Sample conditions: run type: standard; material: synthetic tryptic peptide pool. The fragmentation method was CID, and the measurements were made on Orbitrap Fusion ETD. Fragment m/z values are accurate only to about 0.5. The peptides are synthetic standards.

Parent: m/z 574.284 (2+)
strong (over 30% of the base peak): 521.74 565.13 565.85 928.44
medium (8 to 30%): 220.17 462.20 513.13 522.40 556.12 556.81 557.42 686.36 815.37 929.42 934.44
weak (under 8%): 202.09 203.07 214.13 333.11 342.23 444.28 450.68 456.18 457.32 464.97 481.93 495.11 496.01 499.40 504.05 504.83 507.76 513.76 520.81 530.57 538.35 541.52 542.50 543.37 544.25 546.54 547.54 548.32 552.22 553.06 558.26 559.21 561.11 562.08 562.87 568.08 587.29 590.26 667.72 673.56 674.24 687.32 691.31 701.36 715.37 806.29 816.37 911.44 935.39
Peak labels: 202.09: y2-H2O, 203.07: y2-NH3, 214.13: b2, 220.17: y2, 333.11: y3, 342.23: b3, 444.28: y4-H2O, 457.32: b4, 462.20: y4, 521.74: b9++, 565.13: parent-H2O++, 590.26: y5, 674.24: y6-NH3, 686.36: b6, 687.32: b6 iso1, 691.31: y6, 806.29: y7, 815.37: b7, 816.37: b7 iso1, 911.44: b8-NH3, 928.44: b8, 929.42: b8 iso1, 934.44: y8, 935.39: y8 iso1
Possible sequences: {"VNKDTQELNS": "near certain"}
Modified residues: none
Molecular formula: C46H78N14O20
Theoretical neutral mass: 1146.5517 Da
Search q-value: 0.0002
Precursor neutral mass: 1146.553 Da
Peptide ends: one end was not made by the enzyme